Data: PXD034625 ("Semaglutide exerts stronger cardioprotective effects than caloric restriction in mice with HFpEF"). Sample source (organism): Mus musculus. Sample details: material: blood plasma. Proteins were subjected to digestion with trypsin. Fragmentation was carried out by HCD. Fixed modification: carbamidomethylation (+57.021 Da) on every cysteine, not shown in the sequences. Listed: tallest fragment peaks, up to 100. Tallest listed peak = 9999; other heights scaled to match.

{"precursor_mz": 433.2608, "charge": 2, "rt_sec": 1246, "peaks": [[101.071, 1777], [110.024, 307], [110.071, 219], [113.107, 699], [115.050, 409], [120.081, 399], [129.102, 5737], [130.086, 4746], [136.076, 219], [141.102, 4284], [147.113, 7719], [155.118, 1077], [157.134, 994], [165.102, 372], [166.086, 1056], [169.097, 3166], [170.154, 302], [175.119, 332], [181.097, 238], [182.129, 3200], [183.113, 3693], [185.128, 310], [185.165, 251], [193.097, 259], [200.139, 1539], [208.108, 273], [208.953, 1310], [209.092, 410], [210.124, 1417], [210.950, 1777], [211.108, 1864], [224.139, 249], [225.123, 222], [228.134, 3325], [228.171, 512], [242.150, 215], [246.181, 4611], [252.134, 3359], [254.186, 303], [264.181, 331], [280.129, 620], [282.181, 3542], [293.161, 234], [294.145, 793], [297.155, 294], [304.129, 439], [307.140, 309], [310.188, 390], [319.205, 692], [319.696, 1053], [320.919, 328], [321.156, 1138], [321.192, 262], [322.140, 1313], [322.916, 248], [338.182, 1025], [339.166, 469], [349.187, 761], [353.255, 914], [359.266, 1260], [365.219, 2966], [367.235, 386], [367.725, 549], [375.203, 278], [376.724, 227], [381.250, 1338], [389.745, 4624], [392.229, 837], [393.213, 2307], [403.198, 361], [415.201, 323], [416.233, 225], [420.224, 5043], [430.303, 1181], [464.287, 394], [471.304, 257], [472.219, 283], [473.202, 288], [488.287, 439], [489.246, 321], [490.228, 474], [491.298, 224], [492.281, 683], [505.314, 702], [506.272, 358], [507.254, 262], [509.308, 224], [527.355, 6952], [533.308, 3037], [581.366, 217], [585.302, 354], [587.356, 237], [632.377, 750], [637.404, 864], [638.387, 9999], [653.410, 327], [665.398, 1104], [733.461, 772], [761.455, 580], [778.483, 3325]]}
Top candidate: NLQ(-17.03)PAIVK
Reliability: medium, 65%
Alternative assignments: N(-17.03)LQPAIVK, very low, 25%
Localization is not certain.
Neutral mass: 864.507 Da
Identified fragments under the best match: y1-H2O = 129.102, y1-NH3 = 130.086, y1 = 147.113, a2 = 200.139, b2-H2O = 210.124, b2-NH3 = 211.108, b2 = 228.134, y2-H2O = 228.171, y2 = 246.181, y5 2+ = 264.181, Q(-17.03)PA internal = 280.129, PAI internal = 282.181, y6 2+ = 319.696, b3-H2O = 321.156, b3-NH3 = 322.140, b3 = 339.166, y3 = 359.266, y7-NH3 2+ = 367.725, PAIV internal = 381.250, LQ(-17.03)PA internal = 393.213, y4 = 430.303, b5-H2O = 489.246, b5-NH3 = 490.228, b5 = 507.254, y5 = 527.355, y6 = 638.387